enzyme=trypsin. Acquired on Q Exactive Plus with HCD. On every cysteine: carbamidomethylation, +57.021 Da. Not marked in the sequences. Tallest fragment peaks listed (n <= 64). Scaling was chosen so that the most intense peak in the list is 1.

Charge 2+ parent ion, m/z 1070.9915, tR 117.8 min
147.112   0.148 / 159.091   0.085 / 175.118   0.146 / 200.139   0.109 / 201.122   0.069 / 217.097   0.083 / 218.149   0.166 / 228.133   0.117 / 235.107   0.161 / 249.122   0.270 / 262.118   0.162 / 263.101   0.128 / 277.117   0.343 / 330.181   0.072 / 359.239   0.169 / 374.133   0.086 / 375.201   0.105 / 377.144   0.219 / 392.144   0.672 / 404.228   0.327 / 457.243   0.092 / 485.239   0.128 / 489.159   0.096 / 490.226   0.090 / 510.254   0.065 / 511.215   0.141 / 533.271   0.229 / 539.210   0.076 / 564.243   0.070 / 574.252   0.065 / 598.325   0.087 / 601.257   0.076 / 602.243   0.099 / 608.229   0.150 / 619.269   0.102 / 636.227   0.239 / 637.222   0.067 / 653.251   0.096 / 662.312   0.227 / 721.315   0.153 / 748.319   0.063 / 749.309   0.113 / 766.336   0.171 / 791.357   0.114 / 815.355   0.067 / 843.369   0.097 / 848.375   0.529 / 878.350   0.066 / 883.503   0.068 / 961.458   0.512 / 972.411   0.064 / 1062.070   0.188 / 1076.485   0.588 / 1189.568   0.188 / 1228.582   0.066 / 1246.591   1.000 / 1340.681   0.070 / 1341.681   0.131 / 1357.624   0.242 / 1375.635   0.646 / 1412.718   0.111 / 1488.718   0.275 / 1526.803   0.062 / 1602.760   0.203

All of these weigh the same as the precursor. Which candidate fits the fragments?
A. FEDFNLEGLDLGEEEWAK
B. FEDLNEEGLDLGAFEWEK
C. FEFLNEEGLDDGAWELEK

FEDFNLEGLDLGEEEWAK, listed as A.

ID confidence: 0.99
Peaks accounted for: y1 at 147.112 | y2 at 218.149 | y3 at 404.228 | y4 at 533.271 | y5 at 662.312 | y6 at 791.357 | y7 at 848.375 | y8 at 961.458 | y9 at 1076.485 | y10 at 1189.568 | y11 at 1246.591 | y12 at 1375.635 | y13 at 1488.718 | y14 at 1602.760 | b2 at 277.117 | b3 at 392.144 | b4 at 539.210 | b5 at 653.251 | b6 at 766.336 | y2-H2O at 200.139 | y2-NH3 at 201.122 | y11-H2O at 1228.582 | y12-H2O at 1357.624 | b3-H2O at 374.133 | b5-NH3 at 636.227 | b6-NH3 at 749.309 | b7-NH3 at 878.350 | a2 at 249.122 | a4 at 511.215 | internal NL at 228.133 | internal DF-CO at 235.107 | internal FN at 262.118 | internal DF at 263.101 | internal FNL at 375.201 | internal DFN at 377.144 | internal DFNL at 490.226 | imm. W at 159.091